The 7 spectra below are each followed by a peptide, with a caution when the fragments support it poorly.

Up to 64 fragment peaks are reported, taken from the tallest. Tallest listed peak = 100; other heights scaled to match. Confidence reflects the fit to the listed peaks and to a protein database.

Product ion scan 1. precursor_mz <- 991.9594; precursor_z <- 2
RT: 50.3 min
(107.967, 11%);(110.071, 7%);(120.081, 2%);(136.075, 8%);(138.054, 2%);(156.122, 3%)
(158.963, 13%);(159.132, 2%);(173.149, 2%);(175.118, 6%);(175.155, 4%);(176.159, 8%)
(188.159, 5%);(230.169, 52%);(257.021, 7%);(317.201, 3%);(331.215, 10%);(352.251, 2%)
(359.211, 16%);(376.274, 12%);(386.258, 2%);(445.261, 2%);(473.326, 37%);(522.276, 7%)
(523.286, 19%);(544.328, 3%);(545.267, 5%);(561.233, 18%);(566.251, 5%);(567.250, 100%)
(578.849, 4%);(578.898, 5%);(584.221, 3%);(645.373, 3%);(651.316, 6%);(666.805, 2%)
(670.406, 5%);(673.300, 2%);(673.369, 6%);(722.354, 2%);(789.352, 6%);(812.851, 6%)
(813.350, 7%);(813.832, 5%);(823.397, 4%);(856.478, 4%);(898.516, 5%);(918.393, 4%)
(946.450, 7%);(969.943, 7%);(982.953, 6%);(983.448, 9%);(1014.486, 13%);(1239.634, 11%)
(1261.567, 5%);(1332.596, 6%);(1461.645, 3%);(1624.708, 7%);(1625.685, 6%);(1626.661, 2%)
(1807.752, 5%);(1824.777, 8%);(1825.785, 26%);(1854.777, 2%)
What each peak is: 376.274 y1 +K[TMT6plex]; 918.393 y5; 1261.567 y8 +TLE; 1332.596 y9 +A; 666.805 y9++; 1461.645 y10 +E; 1624.708 y11 +Y; 812.851 y11++; 359.211 b1 +[TMT6plex]-E; 522.276 b2 +Y; 651.316 b3 +E; 722.354 b4 +A; 823.397 b5 +T; 331.215 a1; 982.953 precursor-H2O++; 983.448 precursor-NH3++; 136.075 imm(Y); 230.169 whole tag; 813.350 y11++ 13C
Shortlist: {"[TMT6plex]-EYEATLEEC[Carbamidomethyl]C[Carbamidomethyl]AK[TMT6plex] and a sodium ion in place of a proton (+21.982 Da), position not fixed by the fragments": 0.90}

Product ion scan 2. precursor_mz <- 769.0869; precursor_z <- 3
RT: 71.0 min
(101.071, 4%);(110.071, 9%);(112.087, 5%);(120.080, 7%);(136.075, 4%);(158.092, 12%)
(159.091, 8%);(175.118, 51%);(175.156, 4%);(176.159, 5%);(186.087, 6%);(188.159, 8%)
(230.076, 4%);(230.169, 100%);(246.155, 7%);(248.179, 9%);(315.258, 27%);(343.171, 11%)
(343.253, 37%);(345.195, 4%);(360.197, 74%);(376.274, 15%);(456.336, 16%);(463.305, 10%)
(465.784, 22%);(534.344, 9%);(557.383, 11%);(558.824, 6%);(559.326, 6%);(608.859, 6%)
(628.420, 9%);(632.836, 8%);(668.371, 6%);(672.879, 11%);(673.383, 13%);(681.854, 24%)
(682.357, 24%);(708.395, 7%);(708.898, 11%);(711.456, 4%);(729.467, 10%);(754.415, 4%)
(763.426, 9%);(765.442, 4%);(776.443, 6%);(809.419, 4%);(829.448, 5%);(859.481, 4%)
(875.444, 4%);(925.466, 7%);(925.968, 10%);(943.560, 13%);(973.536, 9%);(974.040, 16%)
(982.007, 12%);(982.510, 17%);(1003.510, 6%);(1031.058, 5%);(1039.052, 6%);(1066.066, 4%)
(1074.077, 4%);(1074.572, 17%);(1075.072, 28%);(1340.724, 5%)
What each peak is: 175.118 y1 +R; 246.155 y2 +A; 360.197 y3 +N; 829.448 y7; 1340.724 y12; 925.466 y17++; 982.007 y18++ +L; 343.253 b1 +[TMT6plex]-I; 456.336 b2 +L; 557.383 b3 +T; 628.420 b4 +A; 729.467 b5 +T; 158.092 y1-NH3; 343.171 y3-NH3; 711.456 b5-H2O; 315.258 a1; 101.071 imm(Q); 112.087 imm(R-NH3); 230.169 whole tag; 925.968 y17++ 13C; 982.510 y18++ 13C
Shortlist: {"[TMT6plex]-ILTATVDNANVLLQIDNAR + a sodium ion in place of a proton (+21.982 Da) (site open)": 0.90}

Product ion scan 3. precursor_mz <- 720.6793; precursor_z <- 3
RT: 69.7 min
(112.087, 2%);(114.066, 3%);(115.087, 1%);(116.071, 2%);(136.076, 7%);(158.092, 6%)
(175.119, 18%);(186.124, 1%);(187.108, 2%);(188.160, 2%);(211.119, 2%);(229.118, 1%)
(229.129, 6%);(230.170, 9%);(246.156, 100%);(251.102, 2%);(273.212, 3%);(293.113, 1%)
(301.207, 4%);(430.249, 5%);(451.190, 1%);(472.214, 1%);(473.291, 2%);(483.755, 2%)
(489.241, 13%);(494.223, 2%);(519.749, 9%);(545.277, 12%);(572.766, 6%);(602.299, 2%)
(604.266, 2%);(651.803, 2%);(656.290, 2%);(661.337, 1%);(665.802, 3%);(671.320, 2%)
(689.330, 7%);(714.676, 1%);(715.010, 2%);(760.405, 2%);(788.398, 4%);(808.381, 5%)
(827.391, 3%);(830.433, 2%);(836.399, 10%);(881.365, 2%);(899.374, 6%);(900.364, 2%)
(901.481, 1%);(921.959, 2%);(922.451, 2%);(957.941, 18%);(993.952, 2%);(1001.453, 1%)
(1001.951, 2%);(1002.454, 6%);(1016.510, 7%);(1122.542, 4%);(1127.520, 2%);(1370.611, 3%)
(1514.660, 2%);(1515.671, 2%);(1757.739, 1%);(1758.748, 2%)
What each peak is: 175.119 y1 +R; 246.156 y2 +A; 489.241 y4 +QD; 604.266 y5 +D; 830.433 y7 +LI; 1122.542 y9 +YE; 808.381 y14++; 301.207 b1 +[TMT6plex]-A; 430.249 b2 +E; 545.277 b3 +D; 602.299 b4 +G; 689.330 b5 +S; 788.398 b6 +V; 901.481 b7 +I; 158.092 y1-NH3; 229.129 y2-NH3; 472.214 y4-NH3; 671.320 b5-H2O; 273.212 a1; 661.337 a5; 760.405 a6; 714.676 precursor-H2O+++; 715.010 precursor-NH3+++; 187.108 int(SV); 229.118 int(ID); 251.102 int(ID[Cation:Na]); 293.113 int(YE); 112.087 imm(R-NH3); 136.076 imm(Y); 230.170 whole tag
Shortlist: {"[TMT6plex]-AEDGSVIDYELIDQDAR and a sodium ion in place of a proton (+21.982 Da), position not fixed by the fragments": 0.90}

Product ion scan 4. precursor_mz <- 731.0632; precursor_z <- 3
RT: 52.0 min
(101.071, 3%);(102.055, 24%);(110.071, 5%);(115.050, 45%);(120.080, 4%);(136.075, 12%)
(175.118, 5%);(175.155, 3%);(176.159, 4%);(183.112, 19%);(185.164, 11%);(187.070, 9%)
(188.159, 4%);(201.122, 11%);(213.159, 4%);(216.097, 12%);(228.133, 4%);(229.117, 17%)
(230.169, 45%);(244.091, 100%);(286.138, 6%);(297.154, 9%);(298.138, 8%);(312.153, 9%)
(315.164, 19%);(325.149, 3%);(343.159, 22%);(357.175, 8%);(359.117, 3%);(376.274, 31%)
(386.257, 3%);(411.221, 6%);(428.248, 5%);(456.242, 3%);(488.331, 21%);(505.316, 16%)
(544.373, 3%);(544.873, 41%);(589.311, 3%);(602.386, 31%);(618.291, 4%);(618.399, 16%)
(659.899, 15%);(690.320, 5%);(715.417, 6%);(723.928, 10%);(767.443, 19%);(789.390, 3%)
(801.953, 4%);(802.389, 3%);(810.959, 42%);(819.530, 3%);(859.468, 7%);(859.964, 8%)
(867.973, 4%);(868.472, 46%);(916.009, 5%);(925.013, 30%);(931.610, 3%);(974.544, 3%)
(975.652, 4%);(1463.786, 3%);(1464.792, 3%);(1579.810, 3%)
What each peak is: 376.274 y1 +K[TMT6plex]; 505.316 y2 +E; 618.399 y3 +L; 975.652 y4 +K[TMT6plex]; 488.331 y4++; 544.873 y5++ +I; 602.386 y6++ +D; 659.899 y7++ +D; 723.928 y8++ +Q; 767.443 y9++ +S; 810.959 y10++ +S; 868.472 y11++ +D; 925.013 y12++ +L; 974.544 y13++ +V; 115.050 b2 +GG; 244.091 b3 +E; 343.159 b4 +V; 456.242 b5 +L; 715.417 y8-NH3++; 801.953 y10-H2O++; 859.468 y11-H2O++; 859.964 y11-NH3++; 916.009 y12-H2O++; 325.149 b4-H2O; 216.097 a3; 315.164 a4; 428.248 a5; 185.164 int(VL-CO); 187.070 int(GE); 201.122 int(EV-CO); 213.159 int(VL); 229.117 int(EV); 286.138 int(GEV); 359.117 int(QDD); 101.071 imm(Q); 102.055 imm(E); 230.169 whole tag
Shortlist: {"GGEVLDSSQDDIK[TMT6plex]LEK[TMT6plex]": 0.99}

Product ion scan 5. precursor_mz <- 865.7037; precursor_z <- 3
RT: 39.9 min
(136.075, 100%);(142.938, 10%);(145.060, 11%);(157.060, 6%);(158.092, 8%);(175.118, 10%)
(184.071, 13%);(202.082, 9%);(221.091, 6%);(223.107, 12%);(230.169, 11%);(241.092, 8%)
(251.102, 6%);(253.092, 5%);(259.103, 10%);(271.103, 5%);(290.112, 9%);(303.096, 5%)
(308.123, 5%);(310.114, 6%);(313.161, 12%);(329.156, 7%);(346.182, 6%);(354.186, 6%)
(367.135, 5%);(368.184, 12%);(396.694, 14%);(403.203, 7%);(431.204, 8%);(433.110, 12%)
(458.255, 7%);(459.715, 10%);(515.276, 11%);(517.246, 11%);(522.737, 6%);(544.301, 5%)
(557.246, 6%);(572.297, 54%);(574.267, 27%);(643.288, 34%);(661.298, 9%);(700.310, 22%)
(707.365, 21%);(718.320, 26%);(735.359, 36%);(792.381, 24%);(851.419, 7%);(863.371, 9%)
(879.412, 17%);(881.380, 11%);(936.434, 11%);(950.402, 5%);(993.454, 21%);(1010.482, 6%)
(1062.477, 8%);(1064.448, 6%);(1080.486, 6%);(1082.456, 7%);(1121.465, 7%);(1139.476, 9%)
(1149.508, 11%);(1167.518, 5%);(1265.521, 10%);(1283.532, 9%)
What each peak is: nothing assigned
Shortlist: unidentified

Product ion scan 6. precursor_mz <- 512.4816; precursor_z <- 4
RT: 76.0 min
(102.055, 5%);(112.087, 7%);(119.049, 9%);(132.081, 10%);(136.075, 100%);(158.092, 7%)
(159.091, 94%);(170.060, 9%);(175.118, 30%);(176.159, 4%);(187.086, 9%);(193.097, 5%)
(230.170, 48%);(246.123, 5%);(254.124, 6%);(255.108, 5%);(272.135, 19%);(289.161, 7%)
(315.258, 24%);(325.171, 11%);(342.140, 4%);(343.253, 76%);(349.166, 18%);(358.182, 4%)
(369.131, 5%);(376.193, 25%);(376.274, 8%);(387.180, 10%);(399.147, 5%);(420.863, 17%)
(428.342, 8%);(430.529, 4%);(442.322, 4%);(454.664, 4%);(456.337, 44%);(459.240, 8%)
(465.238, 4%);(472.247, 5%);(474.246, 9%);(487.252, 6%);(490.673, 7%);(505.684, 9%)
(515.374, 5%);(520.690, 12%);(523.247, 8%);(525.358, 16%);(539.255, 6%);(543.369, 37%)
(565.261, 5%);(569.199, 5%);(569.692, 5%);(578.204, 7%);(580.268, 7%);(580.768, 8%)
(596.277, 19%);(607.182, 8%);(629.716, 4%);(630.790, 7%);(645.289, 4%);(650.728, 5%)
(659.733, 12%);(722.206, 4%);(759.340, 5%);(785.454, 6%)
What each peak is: 175.118 y1 +R; 289.161 y2 +N; 376.193 y3 +S; 539.255 y4 +Y; 596.277 y5 +G; 759.340 y6 +Y; 520.690 y8++ +NE[Cation:K]; 578.204 y9++ +D; 659.733 y10++ +Y; 343.253 b1 +[TMT6plex]-L; 456.337 b2 +I; 543.369 b3 +S; 158.092 y1-NH3; 272.135 y2-NH3; 358.182 y3-H2O; 454.664 y7-H2O++; 569.199 y9-H2O++; 569.692 y9-NH3++; 650.728 y10-H2O++; 525.358 b3-H2O; 315.258 a1; 428.342 a2; 515.374 a3; 112.087 imm(R-NH3); 136.075 imm(Y); 159.091 imm(W); 230.170 whole tag
Shortlist: {"[TMT6plex]-LISWYDNEYGYSNR, carrying a potassium ion in place of a proton (+37.956 Da) at an undetermined site": 0.90}

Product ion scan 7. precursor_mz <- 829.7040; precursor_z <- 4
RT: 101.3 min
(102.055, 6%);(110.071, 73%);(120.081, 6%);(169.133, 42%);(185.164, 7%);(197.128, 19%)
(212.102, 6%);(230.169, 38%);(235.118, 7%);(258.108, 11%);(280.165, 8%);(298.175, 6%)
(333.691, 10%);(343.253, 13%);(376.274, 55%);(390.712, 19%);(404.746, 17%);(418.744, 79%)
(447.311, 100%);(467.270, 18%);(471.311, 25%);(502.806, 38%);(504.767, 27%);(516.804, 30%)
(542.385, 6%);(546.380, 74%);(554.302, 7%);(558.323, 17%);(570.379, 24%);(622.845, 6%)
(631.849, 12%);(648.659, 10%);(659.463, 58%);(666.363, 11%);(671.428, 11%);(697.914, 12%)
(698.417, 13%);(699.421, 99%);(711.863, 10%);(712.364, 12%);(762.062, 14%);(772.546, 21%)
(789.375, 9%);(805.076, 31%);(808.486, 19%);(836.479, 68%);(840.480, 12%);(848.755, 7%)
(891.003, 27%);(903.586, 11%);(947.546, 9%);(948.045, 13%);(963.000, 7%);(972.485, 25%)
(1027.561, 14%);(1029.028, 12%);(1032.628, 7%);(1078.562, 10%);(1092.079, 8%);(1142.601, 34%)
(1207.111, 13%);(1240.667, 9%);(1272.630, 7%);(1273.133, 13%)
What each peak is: 376.274 y1 +K[TMT6plex]; 447.311 y2 +A; 546.380 y3 +V; 659.463 y4 +L; 772.546 y5 +I; 903.586 y6 +M; 1032.628 y7 +E; 840.480 y13++; 891.003 y14++ +T; 947.546 y15++ +I; 1027.561 y16++ +C[Carbamidomethyl]; 1092.079 y17++ +E; 1240.667 y20++ +PVT; 343.253 b1 +[TMT6plex]-L; 471.311 b2 +Q; 570.379 b3 +V; 699.421 b4 +E; 836.479 b5 +H; 418.744 b5++; 467.270 b6++ +P; 516.804 b7++ +V; 631.849 b9++ +TE; 711.863 b10++ +C[Carbamidomethyl]; 972.485 b15++; 1029.028 b16++ +L; 1078.562 b17++ +V; 1207.111 b19++ +QE; 1272.630 b20++ +M; 558.323 b8-H2O++; 622.845 b9-H2O++; 542.385 a3; 671.428 a4; 808.486 a5; 169.133 int(PV-CO); 197.128 int(PV); 235.118 int(HP); 258.108 int(QE); 280.165 int(PVT-H2O); 298.175 int(PVT); 102.055 imm(E); 110.071 imm(H); 230.169 whole tag; 712.364 b10++ 13C; 948.045 y15++ 13C; 1273.133 b20++ 13C
Shortlist: {"[TMT6plex]-LQVEHPVTEC[Carbamidomethyl]ITGLDLVQEMILVAK[TMT6plex] plus a sodium ion in place of a proton (+21.982 Da), site not determined": 0.90}

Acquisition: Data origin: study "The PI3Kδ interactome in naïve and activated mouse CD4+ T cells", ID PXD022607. Species of origin: Mus musculus. The digesting enzyme was trypsin. The instrument in this experiment was Q Exactive Plus; ions were fragmented by HCD.